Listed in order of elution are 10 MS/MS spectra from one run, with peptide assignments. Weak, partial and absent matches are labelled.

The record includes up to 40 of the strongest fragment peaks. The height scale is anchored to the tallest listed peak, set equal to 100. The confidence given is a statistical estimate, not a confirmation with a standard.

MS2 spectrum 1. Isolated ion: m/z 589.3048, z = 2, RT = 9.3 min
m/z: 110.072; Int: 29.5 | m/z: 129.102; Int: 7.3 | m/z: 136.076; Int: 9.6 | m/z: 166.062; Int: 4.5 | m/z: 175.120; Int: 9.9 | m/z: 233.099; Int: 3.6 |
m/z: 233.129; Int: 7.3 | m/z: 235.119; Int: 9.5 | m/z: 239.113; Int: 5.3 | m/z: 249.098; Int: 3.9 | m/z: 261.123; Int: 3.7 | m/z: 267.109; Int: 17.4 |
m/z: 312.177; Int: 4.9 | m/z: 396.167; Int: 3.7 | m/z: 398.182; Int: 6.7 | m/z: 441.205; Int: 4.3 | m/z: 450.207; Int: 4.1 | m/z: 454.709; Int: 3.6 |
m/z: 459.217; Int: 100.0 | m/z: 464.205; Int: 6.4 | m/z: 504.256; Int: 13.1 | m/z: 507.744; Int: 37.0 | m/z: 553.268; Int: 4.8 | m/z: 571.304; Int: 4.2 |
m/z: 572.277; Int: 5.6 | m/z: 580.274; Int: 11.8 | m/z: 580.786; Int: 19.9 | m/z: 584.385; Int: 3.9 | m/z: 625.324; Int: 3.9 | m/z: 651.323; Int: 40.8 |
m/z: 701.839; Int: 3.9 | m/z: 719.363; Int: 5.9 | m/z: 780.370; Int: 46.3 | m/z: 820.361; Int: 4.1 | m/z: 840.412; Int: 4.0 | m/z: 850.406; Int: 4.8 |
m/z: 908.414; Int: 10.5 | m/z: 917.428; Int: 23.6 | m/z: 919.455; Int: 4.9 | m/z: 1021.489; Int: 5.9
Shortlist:
  RLPEETGGYR 0.90
Mods: none; Cleavages seen: 5 of 9; Species: Acididesulfobacillus acetoxydans; Precursor neutral mass: 1176.595 Da; Residues the ladder does not order: P3-E5, T6-G8
Fragment matches: imm Y at 136.076; y1 at 175.120; y8++ at 454.709; y5 at 553.268; prec-NH3++ at 580.786; b5 at 625.324; b8 at 840.412; y8 at 908.414; y9 at 1021.489

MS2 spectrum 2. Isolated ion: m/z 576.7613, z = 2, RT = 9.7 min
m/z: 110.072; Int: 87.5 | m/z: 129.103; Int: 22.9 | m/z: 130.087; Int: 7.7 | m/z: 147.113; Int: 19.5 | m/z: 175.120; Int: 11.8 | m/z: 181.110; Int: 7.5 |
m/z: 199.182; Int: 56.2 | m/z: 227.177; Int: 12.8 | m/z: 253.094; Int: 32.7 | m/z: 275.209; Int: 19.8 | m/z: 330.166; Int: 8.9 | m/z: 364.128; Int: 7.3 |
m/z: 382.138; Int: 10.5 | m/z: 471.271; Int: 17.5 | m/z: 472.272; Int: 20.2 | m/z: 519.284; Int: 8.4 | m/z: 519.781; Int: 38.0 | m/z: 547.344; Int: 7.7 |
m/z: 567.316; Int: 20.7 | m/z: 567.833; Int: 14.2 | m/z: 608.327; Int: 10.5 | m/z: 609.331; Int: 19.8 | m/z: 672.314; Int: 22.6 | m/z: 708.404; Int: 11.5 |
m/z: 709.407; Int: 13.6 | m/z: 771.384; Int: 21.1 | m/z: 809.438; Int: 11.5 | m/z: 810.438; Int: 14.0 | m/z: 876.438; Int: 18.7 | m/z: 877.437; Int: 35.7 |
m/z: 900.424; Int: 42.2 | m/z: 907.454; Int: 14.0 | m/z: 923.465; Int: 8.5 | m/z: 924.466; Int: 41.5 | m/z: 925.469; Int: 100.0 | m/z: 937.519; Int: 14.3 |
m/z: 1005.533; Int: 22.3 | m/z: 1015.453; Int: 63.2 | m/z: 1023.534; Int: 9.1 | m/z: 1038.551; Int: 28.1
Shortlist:
  HDEVGYNYR 0.99
Mods: none; Cleavages seen: 5 of 8; Species: Acididesulfobacillus acetoxydans; Precursor neutral mass: 1151.508 Da; Residues the ladder does not order: G5-Y8
Fragment matches: imm H at 110.072; y1 at 175.120; b2 at 253.094; b3-H2O at 364.128; b3 at 382.138; y5 at 672.314; y6 at 771.384; y7 at 900.424; y8 at 1015.453

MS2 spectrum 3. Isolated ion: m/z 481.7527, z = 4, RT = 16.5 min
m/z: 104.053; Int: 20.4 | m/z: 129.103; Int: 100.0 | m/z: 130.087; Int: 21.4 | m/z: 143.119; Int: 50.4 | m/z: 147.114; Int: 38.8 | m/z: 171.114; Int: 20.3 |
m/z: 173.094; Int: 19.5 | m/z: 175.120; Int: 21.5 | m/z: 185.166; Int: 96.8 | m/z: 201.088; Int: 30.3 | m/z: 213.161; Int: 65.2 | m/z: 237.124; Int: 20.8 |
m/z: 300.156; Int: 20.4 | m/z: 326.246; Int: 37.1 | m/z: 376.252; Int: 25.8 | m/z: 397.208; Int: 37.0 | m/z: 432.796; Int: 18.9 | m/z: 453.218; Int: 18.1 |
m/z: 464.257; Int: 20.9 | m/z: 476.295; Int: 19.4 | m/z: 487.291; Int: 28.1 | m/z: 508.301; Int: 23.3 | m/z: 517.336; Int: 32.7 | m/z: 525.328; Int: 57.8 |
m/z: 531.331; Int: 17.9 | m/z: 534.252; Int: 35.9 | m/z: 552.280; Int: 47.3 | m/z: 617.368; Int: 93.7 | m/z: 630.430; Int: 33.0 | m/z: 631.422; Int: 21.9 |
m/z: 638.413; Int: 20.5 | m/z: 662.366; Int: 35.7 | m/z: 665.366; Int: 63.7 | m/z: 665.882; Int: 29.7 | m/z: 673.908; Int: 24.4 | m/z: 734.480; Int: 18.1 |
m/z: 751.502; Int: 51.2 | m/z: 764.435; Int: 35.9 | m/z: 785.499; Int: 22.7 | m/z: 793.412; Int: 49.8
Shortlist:
  RGEYEGLKESIKTEER 0.60
  anything else 0.40
Precursor neutral mass: 1922.982 Da
Fragment matches: y1 at 175.120; b12+++ at 464.257; y4 at 534.252

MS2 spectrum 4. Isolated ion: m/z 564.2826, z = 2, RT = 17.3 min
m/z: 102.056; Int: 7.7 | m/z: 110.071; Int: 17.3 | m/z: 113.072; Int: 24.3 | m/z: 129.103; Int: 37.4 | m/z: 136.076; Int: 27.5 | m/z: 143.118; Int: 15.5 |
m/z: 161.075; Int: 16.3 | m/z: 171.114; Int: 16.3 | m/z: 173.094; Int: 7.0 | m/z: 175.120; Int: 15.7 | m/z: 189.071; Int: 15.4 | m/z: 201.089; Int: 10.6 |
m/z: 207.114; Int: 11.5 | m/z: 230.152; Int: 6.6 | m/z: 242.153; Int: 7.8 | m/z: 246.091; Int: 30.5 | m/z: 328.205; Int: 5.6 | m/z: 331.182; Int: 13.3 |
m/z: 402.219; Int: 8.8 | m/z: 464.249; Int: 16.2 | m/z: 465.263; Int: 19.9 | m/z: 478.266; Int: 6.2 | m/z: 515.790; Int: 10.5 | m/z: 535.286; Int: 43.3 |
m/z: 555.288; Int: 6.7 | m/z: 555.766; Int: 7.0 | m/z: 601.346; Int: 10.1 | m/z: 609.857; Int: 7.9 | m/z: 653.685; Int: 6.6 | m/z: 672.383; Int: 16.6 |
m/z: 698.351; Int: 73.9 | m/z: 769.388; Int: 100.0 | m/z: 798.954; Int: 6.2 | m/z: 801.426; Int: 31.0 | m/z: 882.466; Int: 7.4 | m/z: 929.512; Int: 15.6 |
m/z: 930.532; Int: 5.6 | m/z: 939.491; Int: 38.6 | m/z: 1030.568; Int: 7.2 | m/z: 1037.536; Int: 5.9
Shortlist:
  GMGLAYATSTR 0.99
Mods: none; Cleavages seen: 7 of 10; Species: Acididesulfobacillus acetoxydans; Precursor neutral mass: 1126.551 Da; Residues the ladder does not order: G1-M2, T8-T10
Fragment matches: imm Y at 136.076; int. GL-CO at 143.118; a2 at 161.075; int. GL at 171.114; int. AT at 173.094; y1 at 175.120; b2 at 189.071; int. GLA at 242.153; b3 at 246.091; y4 at 464.249; y5 at 535.286; prec-NH3++ at 555.766; y6 at 698.351; y7 at 769.388; y8 at 882.466; y9 at 939.491

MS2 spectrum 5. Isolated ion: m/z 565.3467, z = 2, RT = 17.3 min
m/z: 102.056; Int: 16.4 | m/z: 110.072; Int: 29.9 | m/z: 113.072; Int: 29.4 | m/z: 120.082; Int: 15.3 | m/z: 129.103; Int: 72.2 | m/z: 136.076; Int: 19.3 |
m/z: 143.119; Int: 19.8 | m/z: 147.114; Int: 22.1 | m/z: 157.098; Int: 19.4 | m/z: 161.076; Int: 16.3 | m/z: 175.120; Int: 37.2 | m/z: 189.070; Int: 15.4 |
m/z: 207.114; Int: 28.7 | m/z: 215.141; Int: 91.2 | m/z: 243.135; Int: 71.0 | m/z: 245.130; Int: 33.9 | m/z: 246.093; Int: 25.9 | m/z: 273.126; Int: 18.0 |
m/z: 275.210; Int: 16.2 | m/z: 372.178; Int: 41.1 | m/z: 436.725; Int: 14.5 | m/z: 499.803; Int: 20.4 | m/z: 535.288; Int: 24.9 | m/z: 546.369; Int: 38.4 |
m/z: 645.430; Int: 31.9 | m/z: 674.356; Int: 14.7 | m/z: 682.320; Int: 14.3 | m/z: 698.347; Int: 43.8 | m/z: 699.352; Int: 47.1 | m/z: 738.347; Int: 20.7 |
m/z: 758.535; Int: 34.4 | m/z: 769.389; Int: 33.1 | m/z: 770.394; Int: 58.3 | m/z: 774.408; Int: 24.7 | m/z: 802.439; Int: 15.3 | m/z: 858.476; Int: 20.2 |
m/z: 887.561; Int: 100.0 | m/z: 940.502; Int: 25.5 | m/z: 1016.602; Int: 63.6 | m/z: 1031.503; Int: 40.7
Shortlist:
  IEELVSALKK 0.99
Mods: none; Cleavages seen: 7 of 9; Species: Acididesulfobacillus acetoxydans; Precursor neutral mass: 1128.679 Da; Residues the ladder does not order: S6-L8
Fragment matches: imm E at 102.056; y1-H2O at 129.103; y1 at 147.114; a2 at 215.141; b2 at 243.135; y2 at 275.210; b3 at 372.178; y9-H2O++ at 499.803; y5 at 546.369; y6 at 645.430; y8 at 887.561; y9 at 1016.602
Further peaks fit a co-eluting peptide: GMGLAYATSTR (2+), giving y1 at 175.120; b2 at 189.070; b3 at 246.093; y5 at 535.288; y6 at 698.347; y7 at 769.389

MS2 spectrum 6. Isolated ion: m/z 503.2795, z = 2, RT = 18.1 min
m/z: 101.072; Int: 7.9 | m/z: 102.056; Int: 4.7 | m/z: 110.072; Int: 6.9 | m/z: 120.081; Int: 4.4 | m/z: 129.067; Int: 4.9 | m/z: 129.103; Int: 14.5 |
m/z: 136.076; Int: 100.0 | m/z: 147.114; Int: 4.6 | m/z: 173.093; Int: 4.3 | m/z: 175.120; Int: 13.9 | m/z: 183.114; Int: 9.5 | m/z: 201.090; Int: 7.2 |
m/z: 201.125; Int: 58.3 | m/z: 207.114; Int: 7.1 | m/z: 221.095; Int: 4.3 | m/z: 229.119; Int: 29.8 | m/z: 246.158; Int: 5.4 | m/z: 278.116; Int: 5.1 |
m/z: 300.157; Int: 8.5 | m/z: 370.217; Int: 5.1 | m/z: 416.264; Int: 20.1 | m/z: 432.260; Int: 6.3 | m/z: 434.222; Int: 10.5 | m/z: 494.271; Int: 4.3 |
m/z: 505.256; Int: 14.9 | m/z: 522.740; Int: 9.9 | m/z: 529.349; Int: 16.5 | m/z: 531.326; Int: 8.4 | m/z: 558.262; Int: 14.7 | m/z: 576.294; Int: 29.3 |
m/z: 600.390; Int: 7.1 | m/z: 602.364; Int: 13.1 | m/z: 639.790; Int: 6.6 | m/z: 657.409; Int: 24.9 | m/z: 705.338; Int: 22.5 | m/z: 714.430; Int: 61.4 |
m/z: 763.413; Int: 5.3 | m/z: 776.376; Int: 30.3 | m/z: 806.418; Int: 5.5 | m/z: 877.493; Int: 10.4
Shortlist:
  GAYGGALGIAR 0.99
Mods: none; Cleavages seen: 8 of 10; Species: Acididesulfobacillus acetoxydans; Precursor neutral mass: 1004.544 Da; Residues the ladder does not order: G1-A2, G8-I9
Fragment matches: a2 at 101.072; b2 at 129.067; imm Y at 136.076; y1 at 175.120; int. YG at 221.095; y2 at 246.158; int. YGG at 278.116; y4 at 416.264; prec-H2O++ at 494.271; y5 at 529.349; y6 at 600.390; y7 at 657.409; y8 at 714.430; y9 at 877.493
Further peaks fit a co-eluting peptide: DLAEAAGMAR (2+), giving b2 at 229.119; b3 at 300.157; y4 at 434.222; y5 at 505.256; y6 at 576.294; y7 at 705.338; y8 at 776.376

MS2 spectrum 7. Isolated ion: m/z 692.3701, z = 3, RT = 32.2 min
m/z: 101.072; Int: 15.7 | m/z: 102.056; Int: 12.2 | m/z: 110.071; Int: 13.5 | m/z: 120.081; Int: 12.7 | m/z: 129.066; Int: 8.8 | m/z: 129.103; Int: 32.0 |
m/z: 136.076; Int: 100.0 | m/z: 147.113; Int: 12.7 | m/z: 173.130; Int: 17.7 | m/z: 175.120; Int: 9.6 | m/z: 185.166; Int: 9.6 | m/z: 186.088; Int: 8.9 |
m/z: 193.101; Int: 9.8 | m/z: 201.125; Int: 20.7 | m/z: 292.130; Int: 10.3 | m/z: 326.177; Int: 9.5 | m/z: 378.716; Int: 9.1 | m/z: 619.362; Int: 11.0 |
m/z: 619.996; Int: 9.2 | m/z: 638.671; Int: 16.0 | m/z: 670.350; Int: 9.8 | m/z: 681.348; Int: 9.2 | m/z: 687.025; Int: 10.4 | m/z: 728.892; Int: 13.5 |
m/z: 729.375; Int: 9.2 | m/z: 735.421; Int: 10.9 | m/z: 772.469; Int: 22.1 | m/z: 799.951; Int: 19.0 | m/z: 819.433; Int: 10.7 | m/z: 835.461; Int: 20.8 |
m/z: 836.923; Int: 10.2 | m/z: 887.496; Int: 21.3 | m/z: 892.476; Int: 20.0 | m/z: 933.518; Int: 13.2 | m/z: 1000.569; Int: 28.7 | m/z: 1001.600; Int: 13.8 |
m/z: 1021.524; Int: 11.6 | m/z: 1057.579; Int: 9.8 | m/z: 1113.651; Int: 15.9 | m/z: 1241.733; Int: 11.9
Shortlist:
  AGYNAEDIQILDGLEAVRK 0.99
Mods: none; Cleavages seen: 11 of 18; Species: Acididesulfobacillus acetoxydans; Precursor neutral mass: 2074.088 Da; Residues the ladder does not order: A1-G2, D7-I8, G13-R18
Fragment matches: a2 at 101.072; imm E at 102.056; b2 at 129.066; y1-H2O at 129.103; imm Y at 136.076; y1 at 147.113; int. NA at 186.088; b3 at 292.130; y13++ at 735.421; y7 at 772.469; y14++ at 799.951; y15++ at 835.461; y8 at 887.496; y16++ at 892.476; y9 at 1000.569; y10 at 1113.651; y11 at 1241.733

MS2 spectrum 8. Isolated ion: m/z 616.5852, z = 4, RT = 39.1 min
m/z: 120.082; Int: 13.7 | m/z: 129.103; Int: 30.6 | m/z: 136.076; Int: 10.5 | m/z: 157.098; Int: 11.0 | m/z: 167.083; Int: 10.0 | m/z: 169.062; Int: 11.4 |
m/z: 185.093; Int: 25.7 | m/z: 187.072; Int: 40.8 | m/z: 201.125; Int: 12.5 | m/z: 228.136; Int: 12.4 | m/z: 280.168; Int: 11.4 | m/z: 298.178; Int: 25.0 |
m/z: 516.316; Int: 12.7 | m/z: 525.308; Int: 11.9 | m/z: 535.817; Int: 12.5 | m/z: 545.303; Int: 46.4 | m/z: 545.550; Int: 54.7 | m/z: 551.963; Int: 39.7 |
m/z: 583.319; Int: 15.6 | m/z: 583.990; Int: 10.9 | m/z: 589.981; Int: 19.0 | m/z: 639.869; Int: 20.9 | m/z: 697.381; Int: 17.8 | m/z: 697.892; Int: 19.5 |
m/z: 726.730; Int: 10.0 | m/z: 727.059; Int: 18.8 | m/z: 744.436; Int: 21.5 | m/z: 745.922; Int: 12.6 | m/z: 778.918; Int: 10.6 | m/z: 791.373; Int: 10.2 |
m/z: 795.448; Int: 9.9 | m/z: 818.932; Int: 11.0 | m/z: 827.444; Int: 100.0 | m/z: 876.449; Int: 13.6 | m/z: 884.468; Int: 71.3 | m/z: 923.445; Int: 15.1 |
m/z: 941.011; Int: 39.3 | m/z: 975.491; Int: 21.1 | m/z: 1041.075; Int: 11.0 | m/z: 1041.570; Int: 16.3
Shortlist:
  EGVPSIINPYDAHALEEAIRLR 0.90
Mods: none; Cleavages seen: 10 of 21; Species: Acididesulfobacillus acetoxydans; Precursor neutral mass: 2462.312 Da; Residues the ladder does not order: E1-G2, S5-I6, A12-H13, A14-R22
Fragment matches: int. GV-CO at 129.103; imm Y at 136.076; int. GV at 157.098; int. PS-H2O at 167.083; b2-H2O at 169.062; int. PS at 185.093; b2 at 187.072; int. SI at 201.125; int. IN at 228.136; int. PSI-H2O at 280.168; int. PSI at 298.178; int. PSIIN at 525.308; y9++ at 535.817; y19++++ at 545.303; y19++++ M+1 at 545.550; y14+++ at 551.963; b6 at 583.319; y15+++ at 589.981; y11++ at 639.869; y12++ at 697.381; y19+++ at 726.730; y19+++ M+1 at 727.059; y13++ at 778.918; y14-NH3++ at 818.932; y14++ at 827.444; y15++ at 884.468; y16++ at 941.011; y18++ at 1041.075; y18++ M+1 at 1041.570

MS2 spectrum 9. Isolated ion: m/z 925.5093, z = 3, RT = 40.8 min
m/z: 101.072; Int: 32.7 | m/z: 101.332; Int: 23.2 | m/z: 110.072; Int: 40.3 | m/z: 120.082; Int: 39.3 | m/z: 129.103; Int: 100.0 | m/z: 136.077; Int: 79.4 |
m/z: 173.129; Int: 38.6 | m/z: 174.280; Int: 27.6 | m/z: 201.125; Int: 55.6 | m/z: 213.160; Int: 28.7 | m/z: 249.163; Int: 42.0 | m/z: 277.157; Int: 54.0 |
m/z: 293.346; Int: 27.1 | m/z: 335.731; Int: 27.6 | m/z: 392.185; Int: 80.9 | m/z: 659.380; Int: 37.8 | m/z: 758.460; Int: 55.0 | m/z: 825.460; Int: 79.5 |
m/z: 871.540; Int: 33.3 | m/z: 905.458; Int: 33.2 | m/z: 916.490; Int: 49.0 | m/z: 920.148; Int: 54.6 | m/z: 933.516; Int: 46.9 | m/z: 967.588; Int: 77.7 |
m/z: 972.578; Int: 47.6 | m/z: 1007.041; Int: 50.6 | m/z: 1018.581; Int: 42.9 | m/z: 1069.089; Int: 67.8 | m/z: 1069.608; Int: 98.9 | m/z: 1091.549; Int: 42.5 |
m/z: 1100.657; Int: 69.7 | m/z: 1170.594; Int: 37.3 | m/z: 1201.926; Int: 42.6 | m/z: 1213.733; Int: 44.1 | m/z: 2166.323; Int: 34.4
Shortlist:
  YLDFVTGLAVNSLGYGHPAIVQAIQK 0.60
  anything else 0.40
Precursor neutral mass: 2773.506 Da
Fragment matches: imm Q at 101.072; imm H at 110.072; imm F at 120.082; y1-H2O at 129.103; imm Y at 136.077; a2 at 249.163; b2 at 277.157; b3 at 392.185; y18++ at 933.516; y9 at 967.588; y20++ at 1018.581; y21++ at 1069.089

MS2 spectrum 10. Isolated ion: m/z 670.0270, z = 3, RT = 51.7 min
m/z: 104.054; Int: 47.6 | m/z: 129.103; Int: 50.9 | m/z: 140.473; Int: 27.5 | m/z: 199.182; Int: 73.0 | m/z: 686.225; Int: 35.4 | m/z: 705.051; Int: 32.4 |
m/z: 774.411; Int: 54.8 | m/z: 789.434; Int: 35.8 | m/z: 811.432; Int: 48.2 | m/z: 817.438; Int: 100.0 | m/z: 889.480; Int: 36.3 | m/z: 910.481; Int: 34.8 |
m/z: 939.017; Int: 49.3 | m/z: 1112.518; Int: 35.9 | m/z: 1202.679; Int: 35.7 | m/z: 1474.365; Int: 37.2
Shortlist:
  MGLEEFVSLIQEEIRSK 0.90
Mods: none; Cleavages seen: 4 of 16; Species: Acididesulfobacillus acetoxydans; Precursor neutral mass: 2007.059 Da; Residues the ladder does not order: G2-E4, E5-V7, S8-I10, Q11-K17
Fragment matches: imm M at 104.054; y1-H2O at 129.103; y13++ at 789.434; y7 at 889.480; y16++ at 939.017; y10 at 1202.679

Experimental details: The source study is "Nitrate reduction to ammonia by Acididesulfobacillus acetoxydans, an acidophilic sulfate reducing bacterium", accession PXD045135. Taxon: Acididesulfobacillus acetoxydans. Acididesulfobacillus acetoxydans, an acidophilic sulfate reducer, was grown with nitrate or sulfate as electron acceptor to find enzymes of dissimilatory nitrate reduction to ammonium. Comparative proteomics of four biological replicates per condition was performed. Conditions of this sample: strain: DSM 29876; material: cells; medium: anoxic basal medium with glycerol and yeast extract; time: mid-exponential phase; treatment: nitrate as electron acceptor (20 mM nitrate). Digestion was done with trypsin. Acquisition details: instrument Orbitrap Exploris 480, fragmentation HCD.